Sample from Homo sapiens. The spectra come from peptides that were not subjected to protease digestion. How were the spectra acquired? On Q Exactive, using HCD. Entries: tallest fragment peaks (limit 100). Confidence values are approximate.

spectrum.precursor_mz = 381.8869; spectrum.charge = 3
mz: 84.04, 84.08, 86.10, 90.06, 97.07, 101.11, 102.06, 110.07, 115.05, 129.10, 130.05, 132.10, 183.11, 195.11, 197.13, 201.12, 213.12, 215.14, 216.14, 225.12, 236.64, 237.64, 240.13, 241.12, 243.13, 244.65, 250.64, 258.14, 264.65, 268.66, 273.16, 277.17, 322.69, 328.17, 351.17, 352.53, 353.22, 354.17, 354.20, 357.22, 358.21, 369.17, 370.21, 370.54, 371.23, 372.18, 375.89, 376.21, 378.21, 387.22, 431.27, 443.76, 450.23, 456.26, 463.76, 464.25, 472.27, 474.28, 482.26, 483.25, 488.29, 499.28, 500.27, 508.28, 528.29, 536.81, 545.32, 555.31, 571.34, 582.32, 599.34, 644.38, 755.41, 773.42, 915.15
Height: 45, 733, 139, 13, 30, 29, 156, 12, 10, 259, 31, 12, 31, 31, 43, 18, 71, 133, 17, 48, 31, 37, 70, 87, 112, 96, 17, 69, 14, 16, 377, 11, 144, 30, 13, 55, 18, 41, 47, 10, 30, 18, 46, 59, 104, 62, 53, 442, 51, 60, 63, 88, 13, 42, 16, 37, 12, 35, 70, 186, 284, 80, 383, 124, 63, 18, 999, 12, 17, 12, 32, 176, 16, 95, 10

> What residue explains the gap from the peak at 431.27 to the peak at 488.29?
The difference is 57.02, which corresponds to glycine (G), residue mass 57.02.

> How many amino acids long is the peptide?
11 residues long.

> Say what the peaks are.
90.06 -> y1, 431.27 -> y4, 216.14 -> y4++, 488.29 -> y5, 244.65 -> y5++, 545.32 -> y6, 273.16 -> y6++, 644.38 -> y7, 322.69 -> y7++, 773.42 -> y8, 387.22 -> y8++, 443.76 -> y9++, 508.28 -> y10++, 258.14 -> b2, 371.23 -> b3, 500.27 -> b4, 250.64 -> b4++, 599.34 -> b5, 463.76 -> b9++, 201.12 -> y2-NH3, 528.29 -> y6-NH3, 264.65 -> y6-NH3++, 755.41 -> y8-H2O, 378.21 -> y8-H2O++, 499.28 -> y10-H2O++, 240.13 -> b2-H2O, 241.12 -> b2-NH3, 353.22 -> b3-H2O, 354.20 -> b3-NH3, 482.26 -> b4-H2O, 483.25 -> b4-NH3, 582.32 -> b5-NH3, 101.11 -> a1, 571.34 -> a5, 375.89 -> parent-H2O+++, 376.21 -> parent-NH3+++, 115.05 -> internal GG, 215.14 -> internal EI-CO, 225.12 -> internal EI-H2O, 243.13 -> internal EI, 328.17 -> internal GGGR, 354.17 -> internal EIE-H2O, 372.18 -> internal EIE, 84.04 -> imm E-H2O, 84.08 -> imm K-NH3, 86.10 -> imm L/I, 102.06 -> imm E

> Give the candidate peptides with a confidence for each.
- KEIEVGGGRKA (confidence 0.99)

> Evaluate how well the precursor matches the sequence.
That is an error of -1.7 ppm, since the calculated m/z is 381.8875.

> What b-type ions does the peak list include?
b2, b3, b4, b5 and b9.